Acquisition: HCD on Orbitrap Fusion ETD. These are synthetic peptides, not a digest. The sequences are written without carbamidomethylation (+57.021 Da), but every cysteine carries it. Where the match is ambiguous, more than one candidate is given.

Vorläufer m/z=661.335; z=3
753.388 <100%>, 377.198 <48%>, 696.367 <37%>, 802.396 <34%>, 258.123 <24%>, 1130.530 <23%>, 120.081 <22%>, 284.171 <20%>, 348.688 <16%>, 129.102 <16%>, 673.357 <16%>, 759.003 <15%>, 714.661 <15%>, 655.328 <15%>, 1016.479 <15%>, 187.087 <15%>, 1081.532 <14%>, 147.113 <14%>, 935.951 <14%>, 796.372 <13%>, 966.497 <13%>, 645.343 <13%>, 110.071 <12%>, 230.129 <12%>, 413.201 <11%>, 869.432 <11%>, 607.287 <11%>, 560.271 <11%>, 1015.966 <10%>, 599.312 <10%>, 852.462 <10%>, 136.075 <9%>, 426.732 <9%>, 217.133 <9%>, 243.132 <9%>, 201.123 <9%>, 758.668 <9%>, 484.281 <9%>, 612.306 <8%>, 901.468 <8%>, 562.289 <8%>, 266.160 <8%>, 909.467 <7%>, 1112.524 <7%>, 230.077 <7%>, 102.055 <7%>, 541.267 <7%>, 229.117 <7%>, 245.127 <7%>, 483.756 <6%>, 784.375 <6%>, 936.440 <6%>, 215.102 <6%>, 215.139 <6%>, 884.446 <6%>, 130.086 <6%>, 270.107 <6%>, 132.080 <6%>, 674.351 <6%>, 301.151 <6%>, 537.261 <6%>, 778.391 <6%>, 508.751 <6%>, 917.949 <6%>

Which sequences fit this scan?
FPSLDIEVDGGVGPDTVHK
Certainty: high, 99%
Not ruled out: -

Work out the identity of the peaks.
E immonium at 102.055, H immonium at 110.071, F immonium at 120.081, y1-18 at 129.102, y1-17 at 130.086, y1 at 147.113, internal SL at 201.123, internal VD at 215.102, internal IE-28 at 215.139, a2 at 217.133, internal LD at 229.117, internal DGG at 230.077, internal IE at 243.132, b2 at 245.127, y2-18 at 266.160, internal GPD at 270.107, y2 at 284.171, y6^2 at 348.688, y7^2 at 377.198, internal PSLD at 413.201, y8^2 at 426.732, y10^2 at 483.756, y4 at 484.281, y11^2 at 541.267, b5 at 560.271, y5 at 599.312, y18^3 at 612.306, y13^2 at 655.328, b6 at 673.357, b6 isotope at 674.351, y6 at 696.367, y7 at 753.388, b7-18 at 784.375, b7 at 802.396, y8 at 852.462, y17^2 at 869.432, b8 at 901.468, y9 at 909.467, y18^2 at 917.949, y10 at 966.497, b9 at 1016.479, y11 at 1081.532, b11-18 at 1112.524, b11 at 1130.530